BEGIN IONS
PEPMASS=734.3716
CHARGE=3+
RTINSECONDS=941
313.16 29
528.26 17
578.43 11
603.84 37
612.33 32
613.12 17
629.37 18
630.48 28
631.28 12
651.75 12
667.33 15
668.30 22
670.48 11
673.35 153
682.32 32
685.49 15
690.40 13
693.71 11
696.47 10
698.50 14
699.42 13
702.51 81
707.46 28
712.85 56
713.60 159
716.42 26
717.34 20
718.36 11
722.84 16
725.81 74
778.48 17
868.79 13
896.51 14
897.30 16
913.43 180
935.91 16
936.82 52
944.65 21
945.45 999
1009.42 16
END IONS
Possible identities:
  PSKPGGNVEGATQSLAEQM[+15.9949]RK - very likely
Calculated monoisotopic mass: 2200.0906 Da; Cleavages seen: 6 of 20; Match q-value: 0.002; Protein: Sequestosome-1 (SQSTM1, Q13501); Protein positions: 293-313; Taxon: Homo sapiens; Specificity: one end was not made by the enzyme; Order taken from the database: P4-E9, G10-Q13, S14-A16, E17-K21
Fragment assignments: y18++ = 945.45; y19+++ = 673.35; y20+++ = 702.51; b13++ = 612.33; b3 = 313.16; y5 = 707.46; y18+++ = 630.48; y12++ = 668.30

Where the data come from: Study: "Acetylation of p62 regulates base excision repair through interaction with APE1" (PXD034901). Taxon: Homo sapiens. Sample details: material: cells; genotype: Flag-p62 K264Q (acetylation-mimic) expression; treatment: pull-down bait Flag-p62-K264Q; extract: Flag-M2 affinity purification. Proteolysis: trypsin. Acquisition: CID on LTQ Orbitrap Elite. Fragments were measured at unit resolution, so match them within 0.5 m/z.